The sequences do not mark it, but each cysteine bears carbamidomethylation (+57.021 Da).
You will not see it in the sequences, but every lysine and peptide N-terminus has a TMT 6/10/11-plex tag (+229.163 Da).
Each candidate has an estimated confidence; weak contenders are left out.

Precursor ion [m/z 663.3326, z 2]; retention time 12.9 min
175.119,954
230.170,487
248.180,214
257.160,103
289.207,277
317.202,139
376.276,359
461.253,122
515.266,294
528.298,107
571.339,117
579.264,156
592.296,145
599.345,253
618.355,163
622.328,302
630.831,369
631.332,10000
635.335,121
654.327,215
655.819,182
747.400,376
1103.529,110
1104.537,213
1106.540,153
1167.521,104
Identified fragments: y1 = 175.119, y6 = 618.355, y7 = 747.400, b1 = 317.202, b3 = 579.264, y2-NH3 = 257.160, b3-CH4SO = 515.266, a1 = 289.207, p-CH4SO++ = 631.332, p-H2O++ = 654.327, cleaved tag = 230.170
Peptide candidates:
* SM[+15.9949]DEVSSAVR: very likely, 90%
PTMs: oxidation on M2
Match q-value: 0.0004
Precursor neutral mass: 1324.651 Da

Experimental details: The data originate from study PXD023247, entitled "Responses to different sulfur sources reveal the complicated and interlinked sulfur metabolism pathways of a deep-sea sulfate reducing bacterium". The analysed material came from Oceanidesulfovibrio marinus. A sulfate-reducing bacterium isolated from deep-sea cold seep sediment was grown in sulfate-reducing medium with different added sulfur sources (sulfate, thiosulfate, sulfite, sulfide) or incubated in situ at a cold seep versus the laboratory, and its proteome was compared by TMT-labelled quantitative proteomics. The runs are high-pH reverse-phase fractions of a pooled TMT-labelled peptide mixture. The sample: run type: fraction series; strain: CS1; material: cells. Protein digestion was performed with trypsin. Instrument: Q Exactive Plus; fragmentation: HCD.